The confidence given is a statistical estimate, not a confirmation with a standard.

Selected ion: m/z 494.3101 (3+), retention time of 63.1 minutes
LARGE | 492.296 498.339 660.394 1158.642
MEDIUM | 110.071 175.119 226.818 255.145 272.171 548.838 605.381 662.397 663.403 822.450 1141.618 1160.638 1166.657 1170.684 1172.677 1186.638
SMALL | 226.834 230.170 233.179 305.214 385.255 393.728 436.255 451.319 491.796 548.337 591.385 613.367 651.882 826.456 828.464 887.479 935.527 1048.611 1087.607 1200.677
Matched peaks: {"y1 +R": 175.119, "y2 +P": 272.171, "y3 +I": 385.255, "y4 +L": 498.339, "y5 +D": 613.367, "b1 +(+304.21)-M": 436.255, "b3²⁺ +K(+304.21)D": 492.296, "b4²⁺ +L": 548.838, "b5²⁺ +I": 605.381, "y2-NH3": 255.145, "cleaved tag": 305.214}
Candidate peptides:
#1 (+304.21)-MK(+304.21)DLIPR - 95%
Modified residues: a TMTpro tag on the N-terminus and a TMTpro tag on K2 | Calculated mass: 1479.9093 Da | Explained intensity: 34%

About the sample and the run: The protease here was trypsin. Source instrument: Orbitrap Fusion Lumos.